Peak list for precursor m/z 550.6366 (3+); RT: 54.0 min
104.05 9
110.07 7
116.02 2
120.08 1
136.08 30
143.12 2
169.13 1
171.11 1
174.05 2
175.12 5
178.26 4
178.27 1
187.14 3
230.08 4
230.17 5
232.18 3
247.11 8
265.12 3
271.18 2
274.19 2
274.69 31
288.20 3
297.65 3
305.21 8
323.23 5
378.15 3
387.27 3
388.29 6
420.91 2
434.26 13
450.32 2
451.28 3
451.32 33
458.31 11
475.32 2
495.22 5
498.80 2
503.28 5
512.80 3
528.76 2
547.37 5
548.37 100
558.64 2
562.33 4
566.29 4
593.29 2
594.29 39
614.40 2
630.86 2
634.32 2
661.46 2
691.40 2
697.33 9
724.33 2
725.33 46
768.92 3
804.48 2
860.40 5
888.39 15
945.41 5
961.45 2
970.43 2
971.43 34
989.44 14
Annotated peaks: 451.32 is y1 +K[TMTpro]; 548.37 is y2 +P; 274.69 is y2^2+; 661.46 is y3 +I; 434.26 is b1 +[TMTpro]-E; 594.29 is b2 +C[Carbamidomethyl]; 725.33 is b3 +M; 888.39 is b4 +Y; 989.44 is b5 +T; 971.43 is b5-18; 566.29 is a2; 697.33 is a3; 860.40 is a4; 961.45 is a5; 247.11 is int(YT-18); 265.12 is int(YT); 104.05 is immonium M; 136.08 is immonium Y; 305.21 is cleaved tag
Best hit: [TMTpro]-EC[Carbamidomethyl]MYTIPK[TMTpro]
Confidence: confident, 99%
Modifications: a TMTpro tag on the N-terminus, carbamidomethylation on C2 and a TMTpro tag on K8 | Elemental formula: C61[13C]14H122N12[15N]4O20S2 | Matched intensity: 74% | Source protein: Titin (Ttn, A2ASS6) | Protein positions: 18062-18069 | Order not fixed by the main ion series: none

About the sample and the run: The material is from Mus musculus. The protein sample was treated with trypsin for digestion. The spectra come from Orbitrap Fusion Lumos, and fragmentation was by HCD.